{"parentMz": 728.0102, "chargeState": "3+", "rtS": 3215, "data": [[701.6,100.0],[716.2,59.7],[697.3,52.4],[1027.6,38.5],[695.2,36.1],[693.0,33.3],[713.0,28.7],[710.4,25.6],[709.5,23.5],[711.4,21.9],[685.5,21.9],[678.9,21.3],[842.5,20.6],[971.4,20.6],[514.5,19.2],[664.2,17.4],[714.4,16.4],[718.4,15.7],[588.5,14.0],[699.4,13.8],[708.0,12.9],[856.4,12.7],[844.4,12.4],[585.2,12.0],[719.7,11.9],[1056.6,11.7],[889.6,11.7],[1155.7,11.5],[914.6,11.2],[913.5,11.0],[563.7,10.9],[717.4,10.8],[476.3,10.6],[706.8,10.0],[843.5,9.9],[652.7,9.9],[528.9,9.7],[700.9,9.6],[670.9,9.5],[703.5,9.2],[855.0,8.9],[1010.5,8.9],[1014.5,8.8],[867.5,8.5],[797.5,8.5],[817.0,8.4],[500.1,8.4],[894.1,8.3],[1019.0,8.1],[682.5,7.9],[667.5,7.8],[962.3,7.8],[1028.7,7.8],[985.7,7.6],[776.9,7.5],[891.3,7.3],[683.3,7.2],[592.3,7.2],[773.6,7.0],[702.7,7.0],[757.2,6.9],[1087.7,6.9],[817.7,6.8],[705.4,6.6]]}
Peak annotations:
m/z 476.3: y4
m/z 714.4: y6
m/z 842.5: y7
m/z 1027.6: y9
m/z 514.5: y9(2+)
m/z 664.2: y12(2+)
m/z 971.4: y18(2+)
m/z 757.2: b7
m/z 856.4: b8
m/z 985.7: b9
m/z 1056.6: b10
m/z 528.9: b10(2+)
m/z 1155.7: b11
m/z 670.9: b13(2+)
m/z 697.3: y6-NH3
m/z 913.5: y8 or y17(2+)
m/z 843.5: y7 13C
m/z 1028.7: y9 13C
Proposed sequence: LQDAEEAVEAVNAKC[Trioxidation]SSLEK (fair)
Precursor neutral mass: 2181.009 Da

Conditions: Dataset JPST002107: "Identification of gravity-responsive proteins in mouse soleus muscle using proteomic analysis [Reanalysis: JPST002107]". Biological source: Mus musculus. The peptides result from digestion with trypsin. Precursors were fragmented using CID; instrument: LTQ Orbitrap Elite. Fragment tolerance: 0.5 m/z.